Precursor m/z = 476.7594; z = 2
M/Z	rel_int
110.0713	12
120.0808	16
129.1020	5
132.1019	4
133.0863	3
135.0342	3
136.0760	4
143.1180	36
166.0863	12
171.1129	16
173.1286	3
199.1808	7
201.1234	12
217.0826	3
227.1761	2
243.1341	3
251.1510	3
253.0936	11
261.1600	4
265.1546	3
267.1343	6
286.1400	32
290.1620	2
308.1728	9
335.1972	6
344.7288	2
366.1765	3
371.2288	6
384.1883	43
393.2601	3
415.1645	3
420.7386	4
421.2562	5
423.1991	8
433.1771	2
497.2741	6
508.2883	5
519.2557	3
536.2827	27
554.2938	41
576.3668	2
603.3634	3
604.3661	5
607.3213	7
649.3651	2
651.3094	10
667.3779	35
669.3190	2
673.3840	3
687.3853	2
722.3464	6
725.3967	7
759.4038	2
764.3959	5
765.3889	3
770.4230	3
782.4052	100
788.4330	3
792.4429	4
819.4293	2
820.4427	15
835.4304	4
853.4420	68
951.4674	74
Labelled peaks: y1 at 132.1019 | y3 at 384.1883 | y4 at 497.2741 | y5 at 554.2938 | y6 at 667.3779 | y7 at 782.4052 | y8 at 853.4420 | b2 at 171.1129 | b3 at 286.1400 | y3-H2O at 366.1765 | y5-H2O at 536.2827 | y6-H2O at 649.3651 | y7-H2O at 764.3959 | y8-H2O at 835.4304 | a2 at 143.1180 | int. LH at 251.1510 | int. HD at 253.0936 | int. GLH at 308.1728 | int. IGLH at 421.2562 | int. GLHD at 423.1991 | imm(H) at 110.0713
Sequence: VADIGLHDL - high
Matched intensity: 63%
Backbone bonds with an ion: 7 of 8
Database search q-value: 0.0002
Source protein: ATP-binding cassette sub-family C member 3 (ABCC3, O15438)
Neutral mass: 951.504 Da
Residues whose order the peaks leave open: H7-D8

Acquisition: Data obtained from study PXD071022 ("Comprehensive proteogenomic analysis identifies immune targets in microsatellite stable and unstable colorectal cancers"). Source organism: Homo sapiens. Recorded for this sample: material: primary tumor tissue (colon); clinical group: colorectal adenocarcinoma; extract: HLA class I peptides (W6/32 immunoprecipitation). Enzyme: none (no digestion step). The measurements were made on Orbitrap Ascend.